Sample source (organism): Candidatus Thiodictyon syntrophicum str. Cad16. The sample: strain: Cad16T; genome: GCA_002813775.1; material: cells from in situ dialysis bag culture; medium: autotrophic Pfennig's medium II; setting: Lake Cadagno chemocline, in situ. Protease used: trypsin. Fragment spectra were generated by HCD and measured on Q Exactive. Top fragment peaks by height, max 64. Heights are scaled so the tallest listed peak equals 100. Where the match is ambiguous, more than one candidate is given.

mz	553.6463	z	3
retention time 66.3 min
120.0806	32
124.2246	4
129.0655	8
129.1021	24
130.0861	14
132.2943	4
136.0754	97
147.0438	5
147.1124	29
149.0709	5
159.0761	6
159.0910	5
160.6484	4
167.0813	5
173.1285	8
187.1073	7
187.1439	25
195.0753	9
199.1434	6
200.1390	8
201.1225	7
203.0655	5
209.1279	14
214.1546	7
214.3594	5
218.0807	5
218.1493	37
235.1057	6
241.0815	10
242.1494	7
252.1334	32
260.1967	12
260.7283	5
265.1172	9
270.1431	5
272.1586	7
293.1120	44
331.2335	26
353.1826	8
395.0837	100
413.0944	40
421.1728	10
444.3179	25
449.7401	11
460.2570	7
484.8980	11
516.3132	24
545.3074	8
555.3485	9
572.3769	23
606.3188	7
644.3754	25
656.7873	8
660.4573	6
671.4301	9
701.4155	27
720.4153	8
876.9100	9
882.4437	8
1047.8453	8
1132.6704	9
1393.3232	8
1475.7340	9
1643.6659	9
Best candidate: QLGFVVVGTNGAGAQIK, probability 90%
Modified residues: none
Chemical formula: C74H123N21O22
Theoretical neutral mass: 1657.9152 Da
Mass error: +1.2 ppm
Share of listed intensity explained: 20%
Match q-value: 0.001
Protein match: Uncharacterized protein (THSYN_28855, A0A2K8UG91)
Species: Candidatus Thiodictyon
Observed mass: 1657.917 Da
Order taken from the database: Q1-L2, G3-V5, V7-A12, G13-Q15
Identified fragments: 120.08 Imm-F, 147.11 y1, 644.38 b6, 516.31 y5, 129.10 y1-H2O, 130.09 y1-NH3, 260.20 y2, 449.74 y10-H2O++, 545.31 b5, 214.15 a2, 242.15 b2